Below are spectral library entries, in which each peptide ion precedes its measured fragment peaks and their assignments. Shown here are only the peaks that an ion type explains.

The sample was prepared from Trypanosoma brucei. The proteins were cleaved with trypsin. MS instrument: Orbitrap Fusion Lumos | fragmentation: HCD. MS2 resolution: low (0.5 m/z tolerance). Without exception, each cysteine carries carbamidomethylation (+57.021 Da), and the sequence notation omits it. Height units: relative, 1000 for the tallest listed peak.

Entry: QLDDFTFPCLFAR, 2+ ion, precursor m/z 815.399
(763.45,1000)(y6) (1011.56,542)(y8) (1388.71,514)(y11) (910.54,461)(y7) (764.42,337)(y6 isotope) (806.70,327)(prec-H2O^2) (1389.69,305)(y11 isotope) (214.26,299)(a2)
(1158.68,279)(y9) (455.29,270)(b4-NH3) (1012.53,256)(y8 isotope) (454.30,197)(b4-H2O) (911.56,194)(y7 isotope) (225.21,193)(b2-NH3) (1159.66,171)(y9 isotope) (1273.65,169)(y10)
(242.19,132)(b2) (340.19,117)(b3-NH3) (1274.64,117)(y10 isotope) (339.26,100)(b3-H2O) (175.19,100)(y1) (703.37,97)(b6-NH3) (393.31,92)(y3) (224.19,85)(b2-H2O)
(702.36,81)(b6-H2O) (666.39,79)(y5) (746.49,79)(y6-NH3) (229.14,76)(y2-NH3) (246.18,76)(y2)
Match confidence: 90%

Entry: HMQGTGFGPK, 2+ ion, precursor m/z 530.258
(269.16,1000)(b2) (922.54,816)(y9) (774.42,652)(y8-NH3) (791.49,611)(y8) (301.20,512)(y3) (129.09,492)(y1-H2O) (663.37,475)(y7) (923.53,473)(y9 isotope)
(521.49,433)(prec-H2O^2) (244.17,430)(y2) (379.20,318)(b3-H2O) (775.48,303)(y8-NH3 isotope) (241.11,290)(a2) (792.45,266)(y8 isotope) (147.10,257)(y1) (773.43,243)(y8-H2O)
(505.38,228)(y5) (226.21,204)(y2-H2O) (448.27,195)(y4) (664.37,188)(y7 isotope) (816.42,172)(b8) (120.10,140)(immonium F) (251.19,137)(b2-H2O) (104.05,112)(immonium M)
Match confidence: 99%

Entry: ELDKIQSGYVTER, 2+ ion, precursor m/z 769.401
(939.54,1000)(y8) (1052.65,652)(y9) (811.49,513)(y7) (940.54,364)(y8 isotope) (1053.64,287)(y9 isotope) (581.40,226)(b5-H2O) (724.45,196)(y6) (599.45,181)(b5)
(922.54,180)(y8-NH3) (175.15,178)(y1) (812.50,170)(y7 isotope) (760.73,170)(prec-H2O^2) (215.18,165)(a2) (590.98,153)(y10^2) (1295.78,109)(y11) (648.47,105)(y11^2)
(340.20,91)(b3-H2O) (921.54,87)(y8-H2O) (468.30,81)(b4-H2O) (705.32,80)(y12^2) (225.19,77)(b2-H2O) (486.29,71)(b4) (725.42,71)(y6 isotope) (405.27,67)(y3)
(1180.71,63)(y10) (243.13,60)(b2) (1296.75,58)(y11 isotope) (504.33,56)(y4) (158.09,53)(y1-NH3) (136.03,52)(immonium Y) (667.41,50)(y5) (923.51,49)(y8-NH3 isotope)
(388.27,45)(y3-NH3) (709.60,42)(b6-H2O) (571.41,41)(a5) (727.43,39)(b6) (600.46,38)(b5 isotope) (1181.72,36)(y10 isotope) (1035.59,34)(y9-NH3)
Match confidence: 99%

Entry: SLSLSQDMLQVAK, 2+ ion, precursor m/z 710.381
(173.20,1000)(a2) (1019.61,619)(y9) (201.20,532)(b2) (270.22,392)(b3-H2O) (288.24,330)(b3) (1020.58,274)(y9 isotope) (1219.70,254)(y11) (804.52,254)(y7)
(445.35,171)(y4) (218.25,164)(y2) (1220.67,163)(y11 isotope) (932.55,155)(y8) (558.39,146)(y5) (689.48,143)(y6) (1132.64,132)(y10) (317.28,126)(y3)
(147.25,97)(y1) (915.52,96)(y8-NH3) (383.31,90)(b4-H2O) (805.49,84)(y7 isotope) (488.28,75)(b5) (1133.65,73)(y10 isotope) (1002.56,72)(y9-NH3) (428.35,64)(y4-NH3)
(933.58,63)(y8 isotope) (427.35,50)(y4-H2O) (373.27,48)(a4) (690.47,46)(y6 isotope) (559.39,39)(y5 isotope) (200.30,36)(y2-H2O) (916.51,36)(y8-NH3 isotope) (446.38,33)(y4 isotope)
(1001.58,31)(y9-H2O)
Match confidence: 99%